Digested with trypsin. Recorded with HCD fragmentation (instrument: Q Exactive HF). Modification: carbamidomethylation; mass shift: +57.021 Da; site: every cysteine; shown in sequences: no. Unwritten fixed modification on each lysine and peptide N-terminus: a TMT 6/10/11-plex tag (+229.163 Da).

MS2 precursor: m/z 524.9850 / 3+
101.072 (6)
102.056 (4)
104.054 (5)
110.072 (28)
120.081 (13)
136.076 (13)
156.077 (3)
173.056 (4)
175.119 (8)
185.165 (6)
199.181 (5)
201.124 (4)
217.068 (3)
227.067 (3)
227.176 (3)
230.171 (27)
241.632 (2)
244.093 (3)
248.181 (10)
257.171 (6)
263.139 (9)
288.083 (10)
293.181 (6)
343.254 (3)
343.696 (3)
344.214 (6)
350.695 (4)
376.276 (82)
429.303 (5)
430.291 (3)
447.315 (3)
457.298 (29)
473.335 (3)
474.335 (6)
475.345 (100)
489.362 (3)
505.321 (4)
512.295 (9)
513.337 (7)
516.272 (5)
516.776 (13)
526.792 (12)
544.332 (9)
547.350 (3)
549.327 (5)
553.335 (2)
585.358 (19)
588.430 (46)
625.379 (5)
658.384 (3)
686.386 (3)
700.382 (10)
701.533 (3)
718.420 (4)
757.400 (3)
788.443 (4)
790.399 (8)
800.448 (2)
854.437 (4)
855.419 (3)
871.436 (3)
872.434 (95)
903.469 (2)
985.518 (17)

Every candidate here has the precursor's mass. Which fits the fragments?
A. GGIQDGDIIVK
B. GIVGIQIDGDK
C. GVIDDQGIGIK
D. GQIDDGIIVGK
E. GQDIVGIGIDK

Chosen: A (GGIQDGDIIVK). Number of matched b and y ions: 10 for A, 1 for B, 2 for C, 1 for D and 1 for E.

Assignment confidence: 99%
Assignments:
101.072 → Imm-Q
173.056 → int. DG
199.181 → int. II-CO
227.176 → int. II
230.171 → whole tag
244.093 → int. QD
288.083 → int. DGD
344.214 → b(2)
376.276 → y(1)
429.303 → a(3)
457.298 → b(3)
475.345 → y(2)
585.358 → b(4)
588.430 → y(3)
700.382 → b(5)
757.400 → b(6)
872.434 → b(7)
985.518 → b(8)